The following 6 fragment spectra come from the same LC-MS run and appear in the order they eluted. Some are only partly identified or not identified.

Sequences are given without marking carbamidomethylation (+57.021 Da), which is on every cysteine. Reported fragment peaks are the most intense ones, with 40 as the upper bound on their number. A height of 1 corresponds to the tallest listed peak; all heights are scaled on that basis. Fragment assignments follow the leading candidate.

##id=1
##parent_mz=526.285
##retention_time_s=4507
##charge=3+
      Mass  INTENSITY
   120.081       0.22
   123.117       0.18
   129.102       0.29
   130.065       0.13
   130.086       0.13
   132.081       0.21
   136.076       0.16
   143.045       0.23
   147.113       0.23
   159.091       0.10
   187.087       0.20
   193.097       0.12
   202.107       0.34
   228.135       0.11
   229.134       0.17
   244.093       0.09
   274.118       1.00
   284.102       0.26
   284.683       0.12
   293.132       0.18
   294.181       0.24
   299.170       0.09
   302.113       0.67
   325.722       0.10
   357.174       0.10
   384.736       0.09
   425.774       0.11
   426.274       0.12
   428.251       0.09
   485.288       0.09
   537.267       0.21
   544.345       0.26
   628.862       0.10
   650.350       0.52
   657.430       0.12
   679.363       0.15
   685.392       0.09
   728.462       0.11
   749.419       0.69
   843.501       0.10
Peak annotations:
| m/z | ion |
|---|---|
| 147.113 | y1 |
| 544.345 | y5 |
| 657.430 | y6 |
| 728.462 | y7 |
| 843.501 | y8 |
| 628.862 | y12 2+ |
| 129.102 | y1-H2O |
| 130.086 | y1-NH3 |
| 428.251 | y4-NH3 |
| 293.132 | a2 |
| 120.081 | F immonium |
Rank 1: [Acetyl]-MFGIDKDAIVQAVK, 40%; else none of these, 60%

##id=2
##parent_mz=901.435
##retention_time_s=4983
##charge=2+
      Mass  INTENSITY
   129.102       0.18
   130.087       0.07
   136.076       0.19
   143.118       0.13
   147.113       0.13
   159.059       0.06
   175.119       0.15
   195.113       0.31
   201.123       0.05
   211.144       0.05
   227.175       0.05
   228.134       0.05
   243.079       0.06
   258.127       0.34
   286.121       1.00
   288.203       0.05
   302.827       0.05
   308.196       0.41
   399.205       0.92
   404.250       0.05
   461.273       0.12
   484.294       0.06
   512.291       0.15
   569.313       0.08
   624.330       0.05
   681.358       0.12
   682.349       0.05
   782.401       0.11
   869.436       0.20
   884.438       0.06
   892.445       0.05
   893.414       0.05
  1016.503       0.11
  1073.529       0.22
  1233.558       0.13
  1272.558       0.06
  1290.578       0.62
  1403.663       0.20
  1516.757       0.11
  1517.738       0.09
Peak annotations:
| m/z | ion |
|---|---|
| 147.113 | y1 |
| 404.250 | y4 |
| 461.273 | y5 |
| 624.330 | y6 |
| 681.358 | y7 |
| 782.401 | y8 |
| 869.436 | y9 |
| 1016.503 | y10 |
| 1073.529 | y11 |
| 1233.558 | y12 |
| 1290.578 | y13 |
| 1403.663 | y14 |
| 1516.757 | y15 |
| 286.121 | b2 |
| 399.205 | b3 |
| 512.291 | b4 |
| 569.313 | b5 |
| 129.102 | y1-H2O |
| 130.087 | y1-NH3 |
| 1272.558 | y13-H2O |
| 258.127 | a2 |
| 484.294 | a4 |
| 227.175 | int LI |
| 136.076 | Y immonium |
Rank 1: [Delta:H(2)C(2)]-VCLIGCGFSTGYGSAVK, 85%; else none of these, 15%

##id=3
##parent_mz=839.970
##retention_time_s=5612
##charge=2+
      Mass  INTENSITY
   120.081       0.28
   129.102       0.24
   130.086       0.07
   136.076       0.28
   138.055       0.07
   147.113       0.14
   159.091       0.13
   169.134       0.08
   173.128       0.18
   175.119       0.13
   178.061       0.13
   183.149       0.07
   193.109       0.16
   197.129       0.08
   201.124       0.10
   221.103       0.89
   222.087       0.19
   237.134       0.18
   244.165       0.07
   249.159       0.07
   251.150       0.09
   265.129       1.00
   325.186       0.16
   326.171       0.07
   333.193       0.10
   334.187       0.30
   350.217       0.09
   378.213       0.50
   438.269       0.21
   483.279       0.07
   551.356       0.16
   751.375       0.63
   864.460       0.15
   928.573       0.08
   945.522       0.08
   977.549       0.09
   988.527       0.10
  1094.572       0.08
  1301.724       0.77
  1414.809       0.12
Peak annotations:
| m/z | ion |
|---|---|
| 147.113 | y1 |
| 333.193 | y2 |
| 751.375 | y6 |
| 864.460 | y7 |
| 977.549 | y8 |
| 1301.724 | y11 |
| 1414.809 | y12 |
| 265.129 | b2 |
| 378.213 | b3 |
| 129.102 | y1-H2O |
| 130.086 | y1-NH3 |
| 237.134 | a2 |
| 350.217 | a3 |
| 169.134 | int PV-CO |
| 197.129 | int PV |
| 251.150 | int HL |
| 325.186 | int PVQ |
| 438.269 | int LPVQ |
| 551.356 | int PVQLL |
| 120.081 | F immonium |
| 159.091 | W immonium |
Rank 1: [Delta:H(2)C(2)]-THLPVQLLPSSFWK, 75%; else none of these, 25%

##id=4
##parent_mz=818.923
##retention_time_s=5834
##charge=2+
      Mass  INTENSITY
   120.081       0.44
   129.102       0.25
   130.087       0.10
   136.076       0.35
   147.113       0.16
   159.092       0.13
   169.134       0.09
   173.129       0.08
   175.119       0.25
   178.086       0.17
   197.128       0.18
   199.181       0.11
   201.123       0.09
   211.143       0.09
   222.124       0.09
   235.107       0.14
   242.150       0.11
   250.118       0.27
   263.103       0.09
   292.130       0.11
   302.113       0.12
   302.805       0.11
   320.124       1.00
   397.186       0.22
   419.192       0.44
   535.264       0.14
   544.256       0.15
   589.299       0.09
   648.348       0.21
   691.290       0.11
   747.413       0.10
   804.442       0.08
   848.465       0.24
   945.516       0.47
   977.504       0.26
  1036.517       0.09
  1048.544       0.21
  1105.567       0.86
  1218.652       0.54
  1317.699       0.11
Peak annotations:
| m/z | ion |
|---|---|
| 175.119 | y1 |
| 535.264 | y4 |
| 648.348 | y5 |
| 747.413 | y6 |
| 848.465 | y7 |
| 977.504 | y8 |
| 1048.544 | y9 |
| 1105.567 | y10 |
| 1218.652 | y11 |
| 320.124 | b2 |
| 419.192 | b3 |
| 589.299 | b5 |
| 302.113 | b2-H2O |
| 178.086 | a1 |
| 292.130 | a2 |
| 173.129 | int TV-CO |
| 201.123 | int TV |
| 242.150 | int LGA |
| 136.076 | Y immonium |
Rank 1: [Acetyl]-YNVLGAETVLTQMR, 85%; else none of these, 15%

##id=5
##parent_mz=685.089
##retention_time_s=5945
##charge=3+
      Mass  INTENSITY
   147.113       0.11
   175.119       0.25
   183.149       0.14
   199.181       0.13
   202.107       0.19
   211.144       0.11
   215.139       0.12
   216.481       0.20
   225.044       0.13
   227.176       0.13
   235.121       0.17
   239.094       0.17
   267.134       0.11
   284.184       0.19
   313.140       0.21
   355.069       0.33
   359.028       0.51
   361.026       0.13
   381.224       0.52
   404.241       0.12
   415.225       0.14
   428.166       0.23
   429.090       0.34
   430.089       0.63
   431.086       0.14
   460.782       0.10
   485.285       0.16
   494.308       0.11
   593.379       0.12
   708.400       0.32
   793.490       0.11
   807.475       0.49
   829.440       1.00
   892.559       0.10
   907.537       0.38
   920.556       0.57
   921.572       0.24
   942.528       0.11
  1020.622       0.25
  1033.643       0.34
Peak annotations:
| m/z | ion |
|---|---|
| 147.113 | y1 |
| 381.224 | y3 |
| 494.308 | y4 |
| 593.379 | y5 |
| 793.490 | y7 |
| 907.537 | y8 |
| 1020.622 | y9 |
| 708.400 | b6 |
| 807.475 | b7 |
| 404.241 | b7 2+ |
| 920.556 | b8 |
| 460.782 | b8 2+ |
| 1033.643 | b9 |
| 892.559 | a8 |
Rank 1: [Acetyl]-VRIPAEVLILNSIVLPHK, 45%; else none of these, 55%

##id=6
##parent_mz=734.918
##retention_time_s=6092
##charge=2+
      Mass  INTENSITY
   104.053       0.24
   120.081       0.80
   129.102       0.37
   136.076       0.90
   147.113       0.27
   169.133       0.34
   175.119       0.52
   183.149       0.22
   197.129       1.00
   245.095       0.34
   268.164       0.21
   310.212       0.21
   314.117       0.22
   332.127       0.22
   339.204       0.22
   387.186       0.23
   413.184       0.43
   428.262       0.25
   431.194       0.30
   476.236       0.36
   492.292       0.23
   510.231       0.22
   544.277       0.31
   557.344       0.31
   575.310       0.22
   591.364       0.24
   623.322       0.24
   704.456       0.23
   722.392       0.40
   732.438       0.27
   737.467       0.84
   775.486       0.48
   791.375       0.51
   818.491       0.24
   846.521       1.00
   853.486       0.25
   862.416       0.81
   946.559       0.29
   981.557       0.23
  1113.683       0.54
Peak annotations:
| m/z | ion |
|---|---|
| 175.119 | y1 |
| 492.292 | y4 |
| 591.364 | y5 |
| 704.456 | y6 |
| 775.486 | y7 |
| 846.521 | y8 |
| 1113.683 | y11 |
| 557.344 | y11 2+ |
| 510.231 | b7 |
| 623.322 | b8 |
| 268.164 | int PGL |
| 339.204 | int PGLA |
| 120.081 | F immonium |
Rank 1: [Acetyl]-AGAGGPGLAALVAFVR, 75%; else none of these, 25%

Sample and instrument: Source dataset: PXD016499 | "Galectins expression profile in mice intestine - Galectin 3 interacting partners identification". The sample is from Mus musculus. Sample conditions: strain: C57BL/6; material: jejunum enterocytes. Digestion was done with trypsin. Precursor fragmentation: HCD.